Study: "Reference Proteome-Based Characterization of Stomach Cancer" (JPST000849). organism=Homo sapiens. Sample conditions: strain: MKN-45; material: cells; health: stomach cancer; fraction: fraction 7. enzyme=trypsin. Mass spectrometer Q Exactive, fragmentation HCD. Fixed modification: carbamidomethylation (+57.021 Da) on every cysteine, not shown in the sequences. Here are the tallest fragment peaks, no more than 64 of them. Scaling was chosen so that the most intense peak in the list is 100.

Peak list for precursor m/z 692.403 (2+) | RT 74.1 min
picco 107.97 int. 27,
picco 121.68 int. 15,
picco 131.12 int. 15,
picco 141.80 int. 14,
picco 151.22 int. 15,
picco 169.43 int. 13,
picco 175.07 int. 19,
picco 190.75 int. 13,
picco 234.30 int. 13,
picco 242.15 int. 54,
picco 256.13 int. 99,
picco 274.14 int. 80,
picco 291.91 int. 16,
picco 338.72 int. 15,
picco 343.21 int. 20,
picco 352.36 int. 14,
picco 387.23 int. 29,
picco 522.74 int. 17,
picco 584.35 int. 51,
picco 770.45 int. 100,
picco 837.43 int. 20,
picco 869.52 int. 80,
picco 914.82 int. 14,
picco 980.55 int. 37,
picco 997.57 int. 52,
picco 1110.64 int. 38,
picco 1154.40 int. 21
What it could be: {"SSVLQVSVLQSTK(+8)": 0.99}
Modified residues: a heavy SILAC label on K13; Monoisotopic mass: 1382.7860 Da; Share of listed intensity explained: 73%; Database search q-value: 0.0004; Source protein: 2',5'-phosphodiesterase 12 (PDE12, Q6L8Q7); Residues: 432-444; Residues the ladder does not order: S7-V8, L9-Q10, S11-K13
What each peak is:
343.21 → y3 +STK(+8)
584.35 → y5 +LQ
770.45 → y7 +SV
869.52 → y8 +V
997.57 → y9 +Q
1110.64 → y10 +L
175.07 → b2 +SS
274.14 → b3 +V
387.23 → b4 +L
980.55 → y9-NH3
256.13 → b3-H2O
242.15 → LQ internal